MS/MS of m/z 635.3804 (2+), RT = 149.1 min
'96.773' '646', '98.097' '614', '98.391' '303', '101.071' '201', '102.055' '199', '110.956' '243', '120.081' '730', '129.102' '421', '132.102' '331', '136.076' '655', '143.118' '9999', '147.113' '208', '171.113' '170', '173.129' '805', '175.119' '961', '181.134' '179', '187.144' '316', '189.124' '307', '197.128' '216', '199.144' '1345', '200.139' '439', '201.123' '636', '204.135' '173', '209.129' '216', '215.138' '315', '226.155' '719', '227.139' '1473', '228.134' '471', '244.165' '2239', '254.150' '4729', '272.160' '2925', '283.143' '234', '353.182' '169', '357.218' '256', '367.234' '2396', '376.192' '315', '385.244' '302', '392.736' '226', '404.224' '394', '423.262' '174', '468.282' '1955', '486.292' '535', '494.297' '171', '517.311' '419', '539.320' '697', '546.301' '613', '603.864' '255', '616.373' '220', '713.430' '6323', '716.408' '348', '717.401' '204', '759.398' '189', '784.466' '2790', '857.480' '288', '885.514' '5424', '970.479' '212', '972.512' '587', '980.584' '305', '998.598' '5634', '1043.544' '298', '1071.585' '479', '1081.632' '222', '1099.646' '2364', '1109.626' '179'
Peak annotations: a1+ (143.12), y7+ (713.43), y10+ (998.60), y9+ (885.51), b2-H2O+ (254.15), b2+ (272.16), y8+ (784.47), b3-H2O+ (367.23), y11+ (1099.65), a2+ (244.17), b4-H2O+ (468.28), y1+ (175.12), int. LS-CO (173.13), b5-H2O+ (539.32), int. LS (201.12), b4+ (486.29), y5+ (517.31), y4+ (404.22), int. TL-CO (187.14), int. TL (215.14), y10-H2O+ (980.58), b3+ (385.24), y7++ (357.22), y8++ (392.74), y11-H2O+ (1081.63), y6+ (616.37), int. PV (197.13), b1+ (171.11)
Suggested sequence: [Carbamidomethyl]-ITLTAPVLSAAR [leaning, 80%]
Observed mass: 1268.746 Da

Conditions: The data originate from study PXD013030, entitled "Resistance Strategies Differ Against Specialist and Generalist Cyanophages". The sample: organism: Synechococcus; treatment: cyanophage infection. The digestion used trypsin. Note that the data were acquired on Q Exactive with HCD fragmentation.